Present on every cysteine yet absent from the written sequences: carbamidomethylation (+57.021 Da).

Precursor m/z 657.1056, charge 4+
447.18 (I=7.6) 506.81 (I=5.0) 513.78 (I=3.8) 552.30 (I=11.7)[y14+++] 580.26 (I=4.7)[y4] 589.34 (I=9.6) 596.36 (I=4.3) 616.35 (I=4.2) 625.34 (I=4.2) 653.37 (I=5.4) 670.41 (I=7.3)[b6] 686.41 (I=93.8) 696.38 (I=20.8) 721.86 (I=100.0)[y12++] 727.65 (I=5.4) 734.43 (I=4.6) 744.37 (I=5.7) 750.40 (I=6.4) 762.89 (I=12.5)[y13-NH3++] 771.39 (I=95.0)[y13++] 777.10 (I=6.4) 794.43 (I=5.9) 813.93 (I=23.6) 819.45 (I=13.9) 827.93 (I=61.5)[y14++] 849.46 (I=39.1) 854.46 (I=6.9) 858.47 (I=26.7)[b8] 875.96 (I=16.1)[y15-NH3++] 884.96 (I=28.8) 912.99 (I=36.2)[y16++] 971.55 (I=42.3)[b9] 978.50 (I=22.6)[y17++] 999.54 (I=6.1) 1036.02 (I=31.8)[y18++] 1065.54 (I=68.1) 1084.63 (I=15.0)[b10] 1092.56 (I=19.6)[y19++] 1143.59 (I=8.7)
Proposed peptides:
1) KVITLDMGLLVAGTKYRGEFEER (prob. 90%)
Modifications: none
Molecular formula: C117H193N31O35S
Error: -2.4 ppm
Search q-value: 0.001
Source protein: Chaperone protein ClpC1, chloroplastic (CLPC1, Q9FI56)
Position in protein: 332-354
Protein's organism: Arabidopsis thaliana
Observed mass: 2624.393 Da

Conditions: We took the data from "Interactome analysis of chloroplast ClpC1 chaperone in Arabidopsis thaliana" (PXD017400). Material from Arabidopsis thaliana was analysed. Recorded for this sample: material: rosette leaf, StrepTactin affinity eluate. Proteolytic enzyme: trypsin. Data acquired on Q Exactive.